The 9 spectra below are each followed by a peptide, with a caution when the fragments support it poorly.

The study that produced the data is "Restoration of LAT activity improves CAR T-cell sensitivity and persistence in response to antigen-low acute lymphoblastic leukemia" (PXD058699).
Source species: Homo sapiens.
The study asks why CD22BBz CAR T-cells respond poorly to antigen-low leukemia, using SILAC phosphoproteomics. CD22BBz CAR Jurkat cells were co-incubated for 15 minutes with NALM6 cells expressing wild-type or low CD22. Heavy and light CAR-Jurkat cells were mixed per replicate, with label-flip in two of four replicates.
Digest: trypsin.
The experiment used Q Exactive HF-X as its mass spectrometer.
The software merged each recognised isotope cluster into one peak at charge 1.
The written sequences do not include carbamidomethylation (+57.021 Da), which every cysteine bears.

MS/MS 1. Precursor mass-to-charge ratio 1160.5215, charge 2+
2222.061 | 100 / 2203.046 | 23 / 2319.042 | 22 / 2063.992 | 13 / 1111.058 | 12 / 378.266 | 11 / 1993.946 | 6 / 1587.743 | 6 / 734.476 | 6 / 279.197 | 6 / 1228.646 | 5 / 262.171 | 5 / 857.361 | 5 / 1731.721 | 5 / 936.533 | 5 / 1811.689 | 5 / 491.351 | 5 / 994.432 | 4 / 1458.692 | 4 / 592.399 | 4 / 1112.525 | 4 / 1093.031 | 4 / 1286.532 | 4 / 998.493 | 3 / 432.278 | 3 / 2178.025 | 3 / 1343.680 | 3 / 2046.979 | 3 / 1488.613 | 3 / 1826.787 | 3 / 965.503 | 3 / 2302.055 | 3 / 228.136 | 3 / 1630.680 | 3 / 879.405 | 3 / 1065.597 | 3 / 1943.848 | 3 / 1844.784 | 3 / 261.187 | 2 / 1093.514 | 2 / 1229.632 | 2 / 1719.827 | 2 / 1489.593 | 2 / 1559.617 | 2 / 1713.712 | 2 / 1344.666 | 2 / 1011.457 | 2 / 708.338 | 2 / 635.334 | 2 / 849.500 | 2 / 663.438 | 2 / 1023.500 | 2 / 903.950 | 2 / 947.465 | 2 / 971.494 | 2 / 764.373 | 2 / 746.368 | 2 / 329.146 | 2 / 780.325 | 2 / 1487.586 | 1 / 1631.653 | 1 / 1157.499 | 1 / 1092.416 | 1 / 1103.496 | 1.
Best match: TGS(+79.97)TSSK(+4.03)EDDYESDAATIVQK(+4.03)
Probability correct: 0.35
Runners-up: TGST(+79.97)SSK(+4.03)EDDYESDAATIVQK(+4.03) (confidence 0.35); T(+79.97)GSTSSK(+4.03)EDDYESDAATIVQK(+4.03) (confidence 0.20)
Positional isomers that this scan does not fully resolve.
Peak annotations (best match):
- 261.19: y2-H2O
- 262.17: y2-NH3
- 279.20: y2
- 329.15: b4-H3PO4
- 378.27: y3
- 491.35: y4
- 592.40: y5
- 635.33: b7-H3PO4
- 663.44: y6
- 734.48: y7
- 764.37: b8-H3PO4
- 780.33: b15-H3PO4^2
- 849.50: y8
- 879.41: b9-H3PO4
- 903.95: y16^2
- 936.53: y9
- 947.47: y17^2
- 994.43: b10-H3PO4
- 1092.42: b10
- 1157.50: b11-H3PO4
- 1228.65: y11
- 1286.53: b12-H3PO4
- 1343.68: y12
- 1458.69: y13
- 1488.61: b14-H3PO4
- 1587.74: y14
- 1630.68: b16-H3PO4
- 1731.72: b17-H3PO4
- 1811.69: b17-H2O
- 1844.78: b18-H3PO4
- 2063.99: y19-H3PO4

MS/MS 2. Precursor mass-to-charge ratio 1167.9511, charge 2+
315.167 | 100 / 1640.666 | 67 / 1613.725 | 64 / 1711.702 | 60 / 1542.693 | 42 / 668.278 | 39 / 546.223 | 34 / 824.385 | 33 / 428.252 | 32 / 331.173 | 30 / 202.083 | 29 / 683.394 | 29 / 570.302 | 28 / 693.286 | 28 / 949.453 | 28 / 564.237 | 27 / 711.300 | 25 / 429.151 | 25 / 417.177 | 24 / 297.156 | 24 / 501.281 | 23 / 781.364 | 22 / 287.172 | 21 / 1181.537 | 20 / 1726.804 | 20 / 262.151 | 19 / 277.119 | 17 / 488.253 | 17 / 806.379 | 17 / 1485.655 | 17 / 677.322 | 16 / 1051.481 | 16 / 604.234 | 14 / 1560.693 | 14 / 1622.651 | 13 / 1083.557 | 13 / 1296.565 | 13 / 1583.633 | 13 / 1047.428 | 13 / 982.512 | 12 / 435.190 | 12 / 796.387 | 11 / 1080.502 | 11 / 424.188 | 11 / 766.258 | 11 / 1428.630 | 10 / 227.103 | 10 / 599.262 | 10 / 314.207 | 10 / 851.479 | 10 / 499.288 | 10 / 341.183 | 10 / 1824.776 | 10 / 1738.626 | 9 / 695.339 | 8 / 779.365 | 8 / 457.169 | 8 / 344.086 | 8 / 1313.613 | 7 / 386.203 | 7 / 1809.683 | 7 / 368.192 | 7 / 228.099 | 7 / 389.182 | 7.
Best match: NSLLAGGDDDTMS(+79.97)VIS(+79.97)GIS(+79.97)SR
Probability correct: 0.90
Peak annotations:
- 202.08: b2
- 262.15: y2
- 287.17: a3
- 297.16: b3-H2O
- 314.21: internal SLL
- 315.17: b3
- 331.17: y3-H3PO4
- 428.25: b4
- 429.15: y3
- 499.29: b5
- 501.28: y5-H3PO4
- 599.26: y5
- 668.28: y6-H3PO4
- 766.26: y6
- 781.36: y7-H3PO4
- 1047.43: y9-H3PO4
- 1738.63: y16-H3PO4
- 1809.68: y17-H3PO4

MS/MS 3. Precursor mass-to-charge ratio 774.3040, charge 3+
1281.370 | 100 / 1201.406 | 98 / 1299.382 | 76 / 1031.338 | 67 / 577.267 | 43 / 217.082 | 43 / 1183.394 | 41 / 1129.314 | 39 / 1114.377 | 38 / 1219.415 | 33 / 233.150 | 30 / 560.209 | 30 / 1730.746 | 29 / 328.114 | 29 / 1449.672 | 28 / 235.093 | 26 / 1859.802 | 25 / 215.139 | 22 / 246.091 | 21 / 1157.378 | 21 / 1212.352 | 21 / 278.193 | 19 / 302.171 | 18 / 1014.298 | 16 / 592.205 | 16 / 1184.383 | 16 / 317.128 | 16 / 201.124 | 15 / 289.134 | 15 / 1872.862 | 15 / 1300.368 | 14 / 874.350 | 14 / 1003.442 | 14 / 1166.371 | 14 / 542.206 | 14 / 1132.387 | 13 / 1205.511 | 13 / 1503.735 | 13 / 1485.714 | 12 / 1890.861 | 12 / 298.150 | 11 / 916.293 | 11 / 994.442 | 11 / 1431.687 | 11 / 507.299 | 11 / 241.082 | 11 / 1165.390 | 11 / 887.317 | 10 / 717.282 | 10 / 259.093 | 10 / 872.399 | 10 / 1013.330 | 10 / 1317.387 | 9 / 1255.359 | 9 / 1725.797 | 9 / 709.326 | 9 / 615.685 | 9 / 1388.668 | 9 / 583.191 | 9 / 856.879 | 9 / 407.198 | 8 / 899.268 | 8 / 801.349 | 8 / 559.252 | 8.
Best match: ER(+6.02)DTS(+79.97)PDK(+4.03)GELVS(+79.97)DEEEDT
Probability correct: 0.75
Runners-up: ER(+6.02)DT(+79.97)SPDK(+4.03)GELVS(+79.97)DEEEDT (confidence 0.20)
Positional isomers that this scan does not fully resolve.
Peak annotations (best match):
- 217.08: y2-H2O
- 235.09: y2
- 289.13: b5-H3PO4^2
- 407.20: b3
- 577.27: b5-H3PO4
- 709.33: b12^2
- 801.35: b14-H3PO4^2
- 887.32: b7
- 1205.51: b10
- 1730.75: b15-H3PO4
- 1859.80: b16-H3PO4

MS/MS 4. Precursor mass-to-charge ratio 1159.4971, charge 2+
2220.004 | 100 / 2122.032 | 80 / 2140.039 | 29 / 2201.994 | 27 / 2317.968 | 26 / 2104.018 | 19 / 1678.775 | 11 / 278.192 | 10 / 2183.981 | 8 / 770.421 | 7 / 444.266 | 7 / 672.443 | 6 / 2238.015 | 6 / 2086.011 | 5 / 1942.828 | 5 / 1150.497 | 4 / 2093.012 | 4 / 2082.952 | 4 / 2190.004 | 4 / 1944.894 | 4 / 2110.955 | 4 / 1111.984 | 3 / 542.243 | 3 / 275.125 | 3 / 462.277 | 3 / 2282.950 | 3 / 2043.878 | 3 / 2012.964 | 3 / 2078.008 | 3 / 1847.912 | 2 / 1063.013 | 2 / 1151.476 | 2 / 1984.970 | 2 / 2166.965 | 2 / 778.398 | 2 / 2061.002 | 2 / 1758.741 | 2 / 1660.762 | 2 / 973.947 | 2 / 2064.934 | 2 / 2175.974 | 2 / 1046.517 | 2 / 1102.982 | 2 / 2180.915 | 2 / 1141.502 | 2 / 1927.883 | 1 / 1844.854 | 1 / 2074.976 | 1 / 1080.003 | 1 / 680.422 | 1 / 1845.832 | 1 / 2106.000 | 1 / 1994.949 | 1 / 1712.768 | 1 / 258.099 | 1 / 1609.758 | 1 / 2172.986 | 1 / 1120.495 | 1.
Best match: HHSSSSQSGSSIQR(+6.02)HS(+79.97)PS(+79.97)PR(+6.02)
Probability correct: 0.50
Runners-up: HHS(+79.97)SSSQSGSSIQR(+6.02)HSPS(+79.97)PR(+6.02) (confidence 0.05); HHSSS(+79.97)SQSGSSIQR(+6.02)HSPS(+79.97)PR(+6.02) (confidence 0.05); HHSS(+79.97)SSQSGSSIQR(+6.02)HSPS(+79.97)PR(+6.02) (confidence 0.05)
Positional isomers that this scan does not fully resolve.
Peak annotations (best match):
- 275.13: b2
- 278.19: y2
- 444.27: y4-H3PO4
- 542.24: y4
- 1150.50: parent-H2O^2
- 1609.76: b15
- 1678.78: b16-H3PO4
- 1758.74: b16-H2O
- 1942.83: b18-H3PO4
- 2043.88: y18
- 2082.95: y19-H3PO4
- 2180.92: y19

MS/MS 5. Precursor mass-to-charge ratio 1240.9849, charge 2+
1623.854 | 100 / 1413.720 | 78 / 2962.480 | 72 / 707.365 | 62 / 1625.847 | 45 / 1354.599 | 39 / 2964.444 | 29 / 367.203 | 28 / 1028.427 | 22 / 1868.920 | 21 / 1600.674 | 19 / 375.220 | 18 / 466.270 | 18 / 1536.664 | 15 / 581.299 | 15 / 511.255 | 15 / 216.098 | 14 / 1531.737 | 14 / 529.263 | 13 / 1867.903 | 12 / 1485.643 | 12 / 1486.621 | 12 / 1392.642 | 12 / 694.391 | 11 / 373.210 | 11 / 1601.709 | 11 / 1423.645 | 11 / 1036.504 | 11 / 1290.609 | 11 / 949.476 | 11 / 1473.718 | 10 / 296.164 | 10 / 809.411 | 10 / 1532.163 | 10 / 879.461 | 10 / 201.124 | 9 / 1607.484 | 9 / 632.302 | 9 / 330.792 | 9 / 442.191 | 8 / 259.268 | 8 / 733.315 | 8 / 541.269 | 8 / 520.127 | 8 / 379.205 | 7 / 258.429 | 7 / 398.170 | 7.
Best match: SQS(+79.97)SSLLDM(+15.99)GNMSAS(+79.97)DLDVADR(+6.02)
Probability correct: 0.30
Runners-up: SQSS(+79.97)SLLDM(+15.99)GNMSAS(+79.97)DLDVADR(+6.02) (confidence 0.25); SQSSS(+79.97)LLDM(+15.99)GNMSAS(+79.97)DLDVADR(+6.02) (confidence 0.20); SQS(+79.97)SSLLDM(+15.99)GNMS(+79.97)ASDLDVADR(+6.02) (confidence 0.05)
Positional isomers that this scan does not fully resolve.
Peak annotations (best match):
- 216.10: b2
- 296.16: y2
- 367.20: y3
- 466.27: y4
- 581.30: y5
- 809.41: y7
- 949.48: y9-H3PO4
- 1036.50: y10-H3PO4
- 1485.64: y14-H3PO4
- 1600.67: y15-H3PO4

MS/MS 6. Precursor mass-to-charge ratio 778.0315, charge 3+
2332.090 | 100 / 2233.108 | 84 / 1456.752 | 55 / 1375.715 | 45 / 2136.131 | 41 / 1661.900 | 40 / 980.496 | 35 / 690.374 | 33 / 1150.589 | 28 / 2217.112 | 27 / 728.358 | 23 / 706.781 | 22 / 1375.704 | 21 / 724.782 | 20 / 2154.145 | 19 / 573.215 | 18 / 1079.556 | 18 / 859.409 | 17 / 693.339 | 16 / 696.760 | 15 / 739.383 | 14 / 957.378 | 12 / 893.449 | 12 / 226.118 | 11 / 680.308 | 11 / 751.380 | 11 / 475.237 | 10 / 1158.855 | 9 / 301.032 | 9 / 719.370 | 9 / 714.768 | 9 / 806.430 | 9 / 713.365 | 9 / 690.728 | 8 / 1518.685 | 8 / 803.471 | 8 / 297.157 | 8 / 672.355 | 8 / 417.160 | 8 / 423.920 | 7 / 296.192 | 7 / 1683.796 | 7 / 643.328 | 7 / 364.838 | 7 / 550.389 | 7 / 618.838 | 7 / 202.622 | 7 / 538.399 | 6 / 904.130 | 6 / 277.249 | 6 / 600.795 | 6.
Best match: S(+79.97)R(+6.02)SSS(+79.97)PGK(+4.03)PQAVSSLNSSHSR(+6.02)
Probability correct: 0.50
Runners-up: SR(+6.02)S(+79.97)SS(+79.97)PGK(+4.03)PQAVSSLNSSHSR(+6.02) (confidence 0.20); S(+79.97)R(+6.02)SS(+79.97)SPGK(+4.03)PQAVSSLNSSHSR(+6.02) (confidence 0.05); SR(+6.02)SS(+79.97)S(+79.97)PGK(+4.03)PQAVSSLNSSHSR(+6.02) (confidence 0.05)
Positional isomers that this scan does not fully resolve.
Peak annotations (best match):
- 297.16: internal PQA
- 417.16: b3
- 475.24: y4-NH3
- 573.22: b5-H3PO4
- 693.34: y6
- 806.43: y7
- 859.41: b8-H3PO4
- 893.45: y8
- 957.38: b8
- 980.50: y9
- 1079.56: y10
- 1150.59: y11
- 1375.70: y13
- 1661.90: y16
- 2332.09: parent

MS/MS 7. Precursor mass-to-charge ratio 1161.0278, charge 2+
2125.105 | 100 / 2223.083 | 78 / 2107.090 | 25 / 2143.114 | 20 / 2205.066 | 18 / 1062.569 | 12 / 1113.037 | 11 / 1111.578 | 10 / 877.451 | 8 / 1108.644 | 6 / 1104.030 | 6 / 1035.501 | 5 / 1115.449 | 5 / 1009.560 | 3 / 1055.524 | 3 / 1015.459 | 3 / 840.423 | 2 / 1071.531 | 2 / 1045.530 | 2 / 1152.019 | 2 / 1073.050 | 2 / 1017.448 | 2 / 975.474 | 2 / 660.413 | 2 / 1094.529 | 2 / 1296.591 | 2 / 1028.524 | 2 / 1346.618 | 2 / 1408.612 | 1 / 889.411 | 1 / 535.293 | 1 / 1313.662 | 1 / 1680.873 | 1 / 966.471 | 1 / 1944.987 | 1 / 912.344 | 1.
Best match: S(+79.97)R(+6.02)SGS(+79.97)SQELDVK(+4.03)PSASPQER(+6.02)
Probability correct: 0.35
Runners-up: S(+79.97)R(+6.02)S(+79.97)GSSQELDVK(+4.03)PSASPQER(+6.02) (confidence 0.35); SR(+6.02)S(+79.97)GS(+79.97)SQELDVK(+4.03)PSASPQER(+6.02) (confidence 0.10); S(+79.97)R(+6.02)SGSS(+79.97)QELDVK(+4.03)PSASPQER(+6.02) (confidence 0.05)
Positional isomers that this scan does not fully resolve.
Peak annotations (best match):
- 535.29: y4
- 877.45: y8
- 1009.56: y9
- 1028.52: y19-H3PO4^2
- 1108.64: y10
- 1115.45: b10-H3PO4
- 1152.02: parent-H2O^2
- 1346.62: b12-H3PO4
- 1680.87: y15

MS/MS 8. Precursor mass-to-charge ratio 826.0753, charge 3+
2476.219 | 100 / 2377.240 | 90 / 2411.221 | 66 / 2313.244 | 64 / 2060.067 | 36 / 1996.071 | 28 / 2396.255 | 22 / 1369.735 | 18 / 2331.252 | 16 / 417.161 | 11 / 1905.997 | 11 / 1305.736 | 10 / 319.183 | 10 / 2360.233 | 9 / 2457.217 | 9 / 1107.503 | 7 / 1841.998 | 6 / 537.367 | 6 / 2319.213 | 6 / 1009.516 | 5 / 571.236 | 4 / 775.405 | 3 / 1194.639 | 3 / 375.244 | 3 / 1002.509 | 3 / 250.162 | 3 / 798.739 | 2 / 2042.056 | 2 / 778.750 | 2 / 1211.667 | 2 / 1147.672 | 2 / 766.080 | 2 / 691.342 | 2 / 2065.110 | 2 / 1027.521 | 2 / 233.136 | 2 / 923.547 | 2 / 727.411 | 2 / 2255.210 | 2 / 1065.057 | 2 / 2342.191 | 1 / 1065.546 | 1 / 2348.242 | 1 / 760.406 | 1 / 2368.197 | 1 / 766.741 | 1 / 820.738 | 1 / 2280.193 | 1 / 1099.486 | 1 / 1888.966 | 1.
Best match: SR(+6.02)S(+79.97)PGPPQVDGTPTM(+15.99)SLER(+6.02)PPR(+6.02)
Probability correct: 0.90
Peak annotations:
- 233.14: b2-NH3
- 250.16: b2
- 319.18: b3-H3PO4
- 375.24: y3
- 417.16: b3
- 537.37: y4
- 571.24: b5
- 1002.51: b19-H3PO4^2
- 1009.52: b10-H3PO4
- 1065.06: y20-H3PO4^2
- 1107.50: b10
- 1147.67: y10-CH4SO
- 1194.64: y10-NH3
- 1211.67: y10
- 1305.74: y12-CH4SO
- 1369.74: y12
- 1842.00: y17-CH4SO
- 1888.97: y17-NH3
- 1906.00: y17
- 1996.07: y19-CH4SO
- 2042.06: y19-H2O
- 2060.07: y19
- 2476.22: parent

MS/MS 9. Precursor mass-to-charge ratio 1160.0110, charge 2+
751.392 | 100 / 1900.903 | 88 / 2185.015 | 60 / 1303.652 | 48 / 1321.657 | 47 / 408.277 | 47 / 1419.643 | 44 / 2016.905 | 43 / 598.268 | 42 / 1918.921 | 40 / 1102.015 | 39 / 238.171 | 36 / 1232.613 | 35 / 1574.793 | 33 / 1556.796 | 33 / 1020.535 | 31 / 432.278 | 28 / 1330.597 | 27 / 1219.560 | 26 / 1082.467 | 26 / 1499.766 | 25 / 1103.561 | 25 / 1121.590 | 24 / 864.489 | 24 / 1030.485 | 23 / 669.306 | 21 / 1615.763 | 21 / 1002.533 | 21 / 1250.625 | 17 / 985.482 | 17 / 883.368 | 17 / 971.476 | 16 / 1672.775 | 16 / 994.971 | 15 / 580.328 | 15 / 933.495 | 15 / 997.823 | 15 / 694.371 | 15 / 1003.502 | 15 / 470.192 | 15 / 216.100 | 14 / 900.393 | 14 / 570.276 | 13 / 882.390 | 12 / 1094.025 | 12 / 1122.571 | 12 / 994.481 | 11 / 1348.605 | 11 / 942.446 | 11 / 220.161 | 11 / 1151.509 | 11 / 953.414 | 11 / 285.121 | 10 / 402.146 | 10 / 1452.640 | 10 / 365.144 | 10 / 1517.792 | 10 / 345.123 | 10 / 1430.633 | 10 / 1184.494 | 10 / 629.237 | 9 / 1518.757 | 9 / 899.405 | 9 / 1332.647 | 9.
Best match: QSSPSCGPVAETSS(+79.97)IGNGDGISK(+4.03)
Probability correct: 0.90
Runners-up: QSSPSCGPVAETS(+79.97)SIGNGDGISK(+4.03) (confidence 0.10)
Positional isomers that this scan does not fully resolve.
Peak annotations (best match):
- 216.10: b2
- 220.16: y2-H2O
- 238.17: y2
- 285.12: b3-H2O
- 345.12: internal PSC
- 402.15: internal PSCG
- 408.28: y4
- 470.19: b5-NH3
- 580.33: y6
- 598.27: internal PSCGPV
- 629.24: b6-H2O
- 694.37: y7
- 751.39: y8
- 864.49: y9
- 882.39: b9-H2O
- 883.37: b9-NH3
- 900.39: b9
- 933.50: y10-H3PO4
- 953.41: b10-H2O
- 1020.54: y11-H3PO4
- 1082.47: b11-H2O
- 1121.59: y12-H3PO4
- 1151.51: parent-NH3^2
- 1184.49: b12-NH3
- 1219.56: y12
- 1250.63: y13-H3PO4
- 1321.66: y14-H3PO4
- 1330.60: y13-H2O
- 1348.61: y13
- 1419.64: y14
- 1517.79: y16-H3PO4
- 1574.79: y17-H3PO4
- 1615.76: y16
- 1672.78: y17
- 1918.92: y20-H3PO4
- 2016.91: y20